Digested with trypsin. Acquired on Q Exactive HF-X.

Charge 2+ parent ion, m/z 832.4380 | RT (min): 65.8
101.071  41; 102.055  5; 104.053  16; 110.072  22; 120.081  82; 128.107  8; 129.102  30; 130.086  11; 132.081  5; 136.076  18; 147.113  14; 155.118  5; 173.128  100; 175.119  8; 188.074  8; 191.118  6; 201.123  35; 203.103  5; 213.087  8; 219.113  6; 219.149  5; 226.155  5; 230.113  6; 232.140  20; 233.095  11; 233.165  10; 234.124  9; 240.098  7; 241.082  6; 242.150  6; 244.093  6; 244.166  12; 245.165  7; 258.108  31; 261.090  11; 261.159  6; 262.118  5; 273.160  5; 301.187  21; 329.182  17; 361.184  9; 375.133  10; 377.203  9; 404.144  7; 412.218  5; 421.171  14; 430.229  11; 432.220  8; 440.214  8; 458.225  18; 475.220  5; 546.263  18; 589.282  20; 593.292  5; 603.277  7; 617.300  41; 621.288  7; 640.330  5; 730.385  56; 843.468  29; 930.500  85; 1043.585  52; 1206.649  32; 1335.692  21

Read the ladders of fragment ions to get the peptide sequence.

Charge 2+ and m/z 832.4380 put the neutral mass of the precursor at 1662.861 Da.

y ladder as read from the C-terminus, with water plus a proton (19.018) as the base:
y1 175.119: +156.101 = R
y2 232.140: +57.021 = G
y3 361.184: +129.044 = E
y4 432.220: +71.036 = A
y5 546.263: +114.043 = N
y6 617.300: +71.037 = A
y7 730.385: +113.085 = L/I
y8 843.468: +113.083 = L/I
y9 930.500: +87.032 = S
y10 1043.585: +113.085 = L/I
y11 1206.649: +163.064 = Y
y12 1335.692: +129.043 = E
Between the last y ion and the whole peptide (MH+): 328.18 = residues left unassigned

The b-ion series, read from the N-terminus, with a start of 1.007 (one proton):
b2 201.123: +200.116 = a gap that fits L/I + S, or T + V (order open)
b3 329.182: +128.059 = Q
b4 458.225: +129.043 = E
b5 621.288: +163.063 = Y

Sequence with mass gaps: (200.116 Da)QEYLSLLANAEGR. L = Leu or Ile.

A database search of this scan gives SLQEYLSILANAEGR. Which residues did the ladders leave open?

200.116 Da is SL, whose residues add up to 200.116.
Whole peptide: calculated 1662.858 Da, measured 1662.861.

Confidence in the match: almost certain
Peaks accounted for:
173.128 → a2+
930.500 → y9+
730.385 → y7+
1043.585 → y10+
101.071 → imm. Q
617.300 → y6+
201.123 → b2+
1206.649 → y11+
258.108 → internal-QE
843.468 → y8+
1335.692 → y12+
301.187 → a3+
232.140 → y2+
136.076 → imm. Y
546.263 → y5+
458.225 → b4+
329.182 → b3+
421.171 → internal-QEY
430.229 → a4+
361.184 → y3+
175.119 → y1+
432.220 → y4+
440.214 → b4-H2O+
621.288 → b5+
603.277 → b5-H2O+
240.098 → internal-QE-H2O
242.150 → internal-LQ
230.113 → internal-QE-CO
102.055 → imm. E
593.292 → a5+